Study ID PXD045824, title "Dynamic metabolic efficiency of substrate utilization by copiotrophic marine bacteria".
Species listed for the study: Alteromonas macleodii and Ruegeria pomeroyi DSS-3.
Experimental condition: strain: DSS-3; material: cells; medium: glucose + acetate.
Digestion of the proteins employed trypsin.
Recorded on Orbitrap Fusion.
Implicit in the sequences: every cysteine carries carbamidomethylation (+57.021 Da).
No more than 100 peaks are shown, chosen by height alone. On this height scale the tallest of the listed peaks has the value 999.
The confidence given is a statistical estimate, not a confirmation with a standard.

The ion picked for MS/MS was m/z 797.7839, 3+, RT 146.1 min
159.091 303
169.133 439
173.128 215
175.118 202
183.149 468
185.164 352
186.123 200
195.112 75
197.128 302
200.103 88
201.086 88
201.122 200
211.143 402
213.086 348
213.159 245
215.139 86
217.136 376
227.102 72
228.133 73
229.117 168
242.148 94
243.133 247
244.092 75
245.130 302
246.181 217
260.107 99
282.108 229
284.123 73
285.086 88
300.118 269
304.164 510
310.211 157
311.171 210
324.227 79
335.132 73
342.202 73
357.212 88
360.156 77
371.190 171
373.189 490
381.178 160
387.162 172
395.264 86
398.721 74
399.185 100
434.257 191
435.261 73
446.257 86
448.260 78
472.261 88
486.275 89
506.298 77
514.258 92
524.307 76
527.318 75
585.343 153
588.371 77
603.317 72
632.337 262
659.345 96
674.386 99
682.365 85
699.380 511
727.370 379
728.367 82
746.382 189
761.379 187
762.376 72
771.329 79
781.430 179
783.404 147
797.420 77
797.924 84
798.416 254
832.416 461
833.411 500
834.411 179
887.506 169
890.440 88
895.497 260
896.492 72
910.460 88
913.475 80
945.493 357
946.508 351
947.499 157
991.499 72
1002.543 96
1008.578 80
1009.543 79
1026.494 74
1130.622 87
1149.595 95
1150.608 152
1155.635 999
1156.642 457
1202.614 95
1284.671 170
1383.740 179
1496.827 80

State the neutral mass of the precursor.
The value is 2390.330 Da, the product of (m/z − 1.00728) and 3.

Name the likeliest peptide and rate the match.
IMQIVNPVIVEPLLAEWAEVK
Match probability: 0.99

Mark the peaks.
246.181 y2+; 446.257 y4+; 632.337 y5+; 761.379 y6+; 832.416 y7+; 945.493 y8+; 1155.635 y10+; 1284.671 y11+; 1383.740 y12+; 1496.827 y13+; 245.130 b2+; 373.189 b3+; 486.275 b4+; 585.343 b5+; 699.380 b6+; 895.497 b8+; 1008.578 b9+; 357.212 y3-H2O+; 1130.622 y20-H2O++; 682.365 b6-NH3+; 217.136 a2+; 310.211 internal-PVI; 311.171 internal-VNP; 324.227 internal-PLL; 342.202 internal-IVE; 387.162 internal-AEW; 395.264 internal-PLLA; 524.307 internal-PLLAE; 159.091 immonium W; 762.376 y6+ iso1; 1156.642 y10+ iso1

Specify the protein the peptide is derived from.
site-specific DNA-methyltransferase (adenine-specific) (SPO1926, Q5LS45, Ruegeria pomeroyi), residues 310 to 330.

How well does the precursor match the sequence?
Using the theoretical m/z of 797.7834, one obtains an error of +0.6 ppm.

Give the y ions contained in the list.
y2, y4, y5, y6, y7, y8, y10, y11, y12 and y13.